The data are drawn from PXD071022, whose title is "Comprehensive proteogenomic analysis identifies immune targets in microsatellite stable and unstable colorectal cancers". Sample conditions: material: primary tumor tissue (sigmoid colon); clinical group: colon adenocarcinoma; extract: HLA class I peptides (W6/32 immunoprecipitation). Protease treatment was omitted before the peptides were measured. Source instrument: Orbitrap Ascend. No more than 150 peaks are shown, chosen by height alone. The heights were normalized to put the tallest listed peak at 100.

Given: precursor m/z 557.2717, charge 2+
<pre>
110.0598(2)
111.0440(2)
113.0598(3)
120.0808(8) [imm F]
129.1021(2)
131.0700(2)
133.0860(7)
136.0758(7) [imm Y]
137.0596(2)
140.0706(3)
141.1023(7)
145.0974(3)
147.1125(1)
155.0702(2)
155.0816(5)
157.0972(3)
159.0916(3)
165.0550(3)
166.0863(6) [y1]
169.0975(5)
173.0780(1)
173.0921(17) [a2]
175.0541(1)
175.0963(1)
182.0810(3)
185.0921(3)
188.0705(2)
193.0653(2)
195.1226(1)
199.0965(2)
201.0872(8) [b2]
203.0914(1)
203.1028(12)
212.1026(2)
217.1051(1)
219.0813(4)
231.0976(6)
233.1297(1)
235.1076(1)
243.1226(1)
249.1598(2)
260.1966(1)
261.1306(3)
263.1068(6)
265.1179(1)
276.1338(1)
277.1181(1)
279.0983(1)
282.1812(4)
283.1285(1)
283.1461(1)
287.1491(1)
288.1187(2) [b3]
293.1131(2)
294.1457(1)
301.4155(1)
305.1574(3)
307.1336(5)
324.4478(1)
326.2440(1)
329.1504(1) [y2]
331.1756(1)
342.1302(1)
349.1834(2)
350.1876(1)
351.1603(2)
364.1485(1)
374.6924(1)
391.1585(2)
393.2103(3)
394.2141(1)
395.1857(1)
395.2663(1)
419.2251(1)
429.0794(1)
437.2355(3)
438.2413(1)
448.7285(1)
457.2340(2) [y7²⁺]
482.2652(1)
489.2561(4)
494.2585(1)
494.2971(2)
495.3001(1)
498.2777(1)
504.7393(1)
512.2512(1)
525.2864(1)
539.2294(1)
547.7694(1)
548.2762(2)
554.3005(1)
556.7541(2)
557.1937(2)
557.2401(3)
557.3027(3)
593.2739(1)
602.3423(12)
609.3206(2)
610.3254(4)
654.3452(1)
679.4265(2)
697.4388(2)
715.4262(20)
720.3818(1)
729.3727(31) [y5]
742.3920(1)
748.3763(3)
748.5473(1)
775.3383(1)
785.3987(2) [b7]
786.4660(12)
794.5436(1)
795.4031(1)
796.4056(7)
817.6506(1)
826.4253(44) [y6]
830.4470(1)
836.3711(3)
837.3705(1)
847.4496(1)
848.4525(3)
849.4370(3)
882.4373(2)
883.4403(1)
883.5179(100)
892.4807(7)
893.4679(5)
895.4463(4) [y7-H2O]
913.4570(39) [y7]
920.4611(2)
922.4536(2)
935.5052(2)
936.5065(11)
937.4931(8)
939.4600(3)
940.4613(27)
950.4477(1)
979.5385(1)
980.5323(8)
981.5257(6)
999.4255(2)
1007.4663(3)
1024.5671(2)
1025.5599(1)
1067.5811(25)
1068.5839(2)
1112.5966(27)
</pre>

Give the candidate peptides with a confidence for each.
1) AESPPRFYF, probability 99%
Likely also present: ATGSWDSFLK (2+, m/z 556.28): y1 147.1125, y2 260.1966, y4 494.2971, y5 609.3206, y6 795.4031, y7 882.4373, y8 939.4600